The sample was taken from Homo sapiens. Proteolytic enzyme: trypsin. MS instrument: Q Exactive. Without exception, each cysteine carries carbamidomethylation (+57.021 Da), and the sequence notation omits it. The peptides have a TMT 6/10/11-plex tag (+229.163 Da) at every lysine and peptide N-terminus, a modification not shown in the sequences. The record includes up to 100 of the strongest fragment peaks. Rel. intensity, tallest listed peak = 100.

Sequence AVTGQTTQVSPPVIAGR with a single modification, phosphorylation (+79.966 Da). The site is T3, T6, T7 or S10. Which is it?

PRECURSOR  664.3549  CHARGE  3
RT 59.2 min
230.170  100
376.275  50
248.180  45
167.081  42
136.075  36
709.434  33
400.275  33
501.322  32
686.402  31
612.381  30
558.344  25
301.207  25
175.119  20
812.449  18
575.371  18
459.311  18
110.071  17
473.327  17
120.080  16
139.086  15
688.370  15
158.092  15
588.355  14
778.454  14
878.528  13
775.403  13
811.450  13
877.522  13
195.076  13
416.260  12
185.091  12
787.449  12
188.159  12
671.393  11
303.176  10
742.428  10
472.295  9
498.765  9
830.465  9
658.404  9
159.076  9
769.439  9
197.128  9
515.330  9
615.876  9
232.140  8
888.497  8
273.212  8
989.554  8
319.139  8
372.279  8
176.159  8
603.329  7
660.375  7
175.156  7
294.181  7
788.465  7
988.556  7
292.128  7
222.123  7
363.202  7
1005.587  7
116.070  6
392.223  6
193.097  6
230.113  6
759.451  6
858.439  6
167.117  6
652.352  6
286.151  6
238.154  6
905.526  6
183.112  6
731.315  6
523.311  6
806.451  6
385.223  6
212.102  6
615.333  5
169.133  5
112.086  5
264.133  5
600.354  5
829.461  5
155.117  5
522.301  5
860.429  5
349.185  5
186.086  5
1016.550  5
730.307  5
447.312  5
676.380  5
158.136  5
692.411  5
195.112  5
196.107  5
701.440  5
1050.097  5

Judged by b7+ at 888.497 and b8+ at 1016.550, the fit is to S10 and not to T7. Ion(s) b6+ at 787.449, b7+ at 888.497 and b8+ at 1016.550: match for S10, no match for T6. The site that agrees with b3+ at 501.322, b4+ at 558.344 and b5+ at 686.402 is S10 and not T3. Position of the modification: S10. Written out: AVTGQTTQVS[+79.9663]PPVIAGR.

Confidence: firm, 99%
Annotated peaks: y1+ (175.12), y2+ (232.14), y3+ (303.18), y4+ (416.26), y5+ (515.33), y6+ (612.38), y7+ (709.43), b1+ (301.21), b2+ (400.28), b3+ (501.32), b4+ (558.34), b5+ (686.40), b6+ (787.45), b7+ (888.50), b8+ (1016.55), y1-NH3+ (158.09), y3-NH3+ (286.15), y7-NH3+ (692.41), y8-H3PO4+ (778.45), y9-H3PO4+ (877.52), y10-H3PO4+ (1005.59), b6-H2O+ (769.44), a1+ (273.21), a2+ (372.28), a3+ (473.33), a5+ (658.40), a6+ (759.45), a8+ (988.56), internal PPV (294.18), immonium R-NH3 (112.09), whole tag (230.17), y9-H3PO4+ 13C (878.53), a8+ 13C (989.55)